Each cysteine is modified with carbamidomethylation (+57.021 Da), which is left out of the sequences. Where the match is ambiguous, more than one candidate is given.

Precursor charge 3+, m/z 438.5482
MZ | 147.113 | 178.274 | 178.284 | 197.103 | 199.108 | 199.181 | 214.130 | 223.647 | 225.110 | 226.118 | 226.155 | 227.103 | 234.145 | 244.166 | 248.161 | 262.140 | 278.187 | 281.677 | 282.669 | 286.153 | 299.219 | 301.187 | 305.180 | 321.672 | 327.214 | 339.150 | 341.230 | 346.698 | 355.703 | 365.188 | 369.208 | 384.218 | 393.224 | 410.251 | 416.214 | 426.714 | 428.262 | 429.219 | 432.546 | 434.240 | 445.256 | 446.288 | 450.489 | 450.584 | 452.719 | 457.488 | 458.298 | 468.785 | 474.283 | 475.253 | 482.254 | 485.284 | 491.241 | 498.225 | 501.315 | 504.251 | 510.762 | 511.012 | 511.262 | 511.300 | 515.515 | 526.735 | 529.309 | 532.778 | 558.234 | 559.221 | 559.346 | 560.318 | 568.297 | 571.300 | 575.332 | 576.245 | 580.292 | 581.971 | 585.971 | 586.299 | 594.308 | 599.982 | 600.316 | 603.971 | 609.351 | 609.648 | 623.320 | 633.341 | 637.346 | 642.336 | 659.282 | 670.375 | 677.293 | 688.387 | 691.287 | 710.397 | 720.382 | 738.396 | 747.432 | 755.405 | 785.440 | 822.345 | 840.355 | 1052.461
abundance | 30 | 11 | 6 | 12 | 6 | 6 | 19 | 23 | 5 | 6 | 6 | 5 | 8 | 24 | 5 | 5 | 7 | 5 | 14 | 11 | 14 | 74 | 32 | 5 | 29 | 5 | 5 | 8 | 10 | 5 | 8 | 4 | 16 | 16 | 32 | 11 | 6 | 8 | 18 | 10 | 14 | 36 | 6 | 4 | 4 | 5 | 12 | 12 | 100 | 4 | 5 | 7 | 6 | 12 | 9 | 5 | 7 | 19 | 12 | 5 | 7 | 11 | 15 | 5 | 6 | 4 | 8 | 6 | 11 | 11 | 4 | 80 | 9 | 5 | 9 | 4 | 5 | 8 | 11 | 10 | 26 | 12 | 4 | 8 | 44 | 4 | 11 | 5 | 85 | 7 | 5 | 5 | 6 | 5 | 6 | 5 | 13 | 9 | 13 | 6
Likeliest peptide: GRLFYTCDGPK
P(correct): 99%
Other candidates: nothing close
Explained intensity: 55%
Backbone bonds with an ion: 9 of 10
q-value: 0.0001
Protein's organism: Homo sapiens
Measured neutral mass: 1312.623 Da
Assigned peaks: y1 (147.113), y2 (244.166), y3 (301.187), y4 (416.214), y5 (576.245), y6 (677.293), y6^2+ (339.150), y7 (840.355), b2 (214.130), b3 (327.214), b4 (474.283), b5 (637.346), b6 (738.396), y2-18 (226.155), y5-18 (558.234), y5-17 (559.221), y6-18 (659.282), y7-18 (822.345), b2-17 (197.103), b6-18 (720.382), b8-18^2+ (498.225), b9-18 (1052.461), b9-18^2+ (526.735), a3 (299.219), a4 (446.288), a5 (609.351), a6 (710.397), prec-18^3+ (432.546)

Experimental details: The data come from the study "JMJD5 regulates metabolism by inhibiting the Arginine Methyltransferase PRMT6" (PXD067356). The study's record names Homo sapiens and Mus musculus. The sample: genotype: JMJD5 wild type. The digesting enzyme was trypsin. Acquired on Orbitrap Fusion Lumos with HCD.